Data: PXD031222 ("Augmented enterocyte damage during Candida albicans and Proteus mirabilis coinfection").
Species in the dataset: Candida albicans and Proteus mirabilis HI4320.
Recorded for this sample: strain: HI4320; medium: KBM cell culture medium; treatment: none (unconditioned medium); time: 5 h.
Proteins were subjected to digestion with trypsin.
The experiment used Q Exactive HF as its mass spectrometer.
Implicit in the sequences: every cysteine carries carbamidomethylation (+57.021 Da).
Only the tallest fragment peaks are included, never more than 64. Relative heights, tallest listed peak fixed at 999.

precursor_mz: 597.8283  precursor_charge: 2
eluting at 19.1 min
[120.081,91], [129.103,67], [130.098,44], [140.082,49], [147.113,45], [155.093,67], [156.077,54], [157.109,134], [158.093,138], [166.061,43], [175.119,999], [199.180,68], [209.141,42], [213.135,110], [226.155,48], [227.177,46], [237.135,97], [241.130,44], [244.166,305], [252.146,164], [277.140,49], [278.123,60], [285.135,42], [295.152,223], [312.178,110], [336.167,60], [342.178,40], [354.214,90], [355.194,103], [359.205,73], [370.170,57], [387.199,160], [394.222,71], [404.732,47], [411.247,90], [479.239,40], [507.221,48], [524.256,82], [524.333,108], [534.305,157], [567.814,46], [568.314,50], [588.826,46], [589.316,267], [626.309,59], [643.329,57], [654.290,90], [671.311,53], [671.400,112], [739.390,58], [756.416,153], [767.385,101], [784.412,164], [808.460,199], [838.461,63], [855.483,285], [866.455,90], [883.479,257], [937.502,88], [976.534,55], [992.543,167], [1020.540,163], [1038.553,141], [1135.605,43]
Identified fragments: 175.119 y1, 312.178 y2, 411.247 y3, 524.333 y4, 671.400 y5, 808.460 y6, 404.732 y6 2+, 937.502 y7, 1038.553 y8, 387.199 b3, 524.256 b4, 336.167 b5 2+, 784.412 b6, 883.479 b7, 1020.540 b8, 157.109 y1-H2O, 158.093 y1-NH3, 295.152 y2-NH3, 394.222 y3-NH3, 241.130 b2-NH3, 370.170 b3-NH3, 767.385 b6-NH3, 866.455 b7-NH3, 359.205 a3, 756.416 a6, 855.483 a7, 992.543 a8, 588.826 parent-H2O 2+, 589.316 parent-NH3 2+, 209.141 internal-VH-CO, 237.135 internal-VH, 285.135 internal-HF, 120.081 Imm-F
Peptide call: RTEHFIVHR, high, 99%
Chemical formula: C53H83N19O13
Calculated monoisotopic mass: 1193.6418 Da
Error: +0.2 ppm
Matched intensity: 68%
From protein: Large ribosomal subunit protein uL2 (rplB, B4F1I7)
Protein positions: 262-270
Protein's organism: Proteus mirabilis
Measured neutral mass: 1193.642 Da